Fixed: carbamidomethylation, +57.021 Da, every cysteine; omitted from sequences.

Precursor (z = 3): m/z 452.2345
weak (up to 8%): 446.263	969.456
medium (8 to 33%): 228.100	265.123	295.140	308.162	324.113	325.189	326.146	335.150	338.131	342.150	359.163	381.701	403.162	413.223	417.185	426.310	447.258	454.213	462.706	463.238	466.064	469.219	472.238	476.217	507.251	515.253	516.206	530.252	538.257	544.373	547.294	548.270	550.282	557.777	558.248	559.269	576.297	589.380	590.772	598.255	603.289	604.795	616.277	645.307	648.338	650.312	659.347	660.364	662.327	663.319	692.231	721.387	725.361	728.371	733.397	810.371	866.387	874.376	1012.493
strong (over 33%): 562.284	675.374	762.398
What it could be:
#1 QITSYSIDKDGK 0.99
Modifications: none
Formula: C58H95N15O22
Error: +3.0 ppm
Explained intensity: 32%
Cleavages seen: 7 of 11
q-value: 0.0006
Protein: Heat shock protein HslJ (SAMN05444388_103260, A0A1M5KY07)
Explained peaks:
m/z 325.189: b3-18
m/z 381.701: y7^2+
m/z 447.258: y4
m/z 463.238: y8^2+
m/z 472.238: internal-IDKD
m/z 548.270: y10-18^2+
m/z 562.284: y5
m/z 604.795: b11^2+
m/z 662.327: b6-18
m/z 675.374: y6
m/z 762.398: y7
m/z 1012.493: y9

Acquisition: Source species: Flavobacterium johnsoniae. The sample: medium: CYE medium. Protein cleavage by trypsin. The spectra were recorded on timsTOF Pro.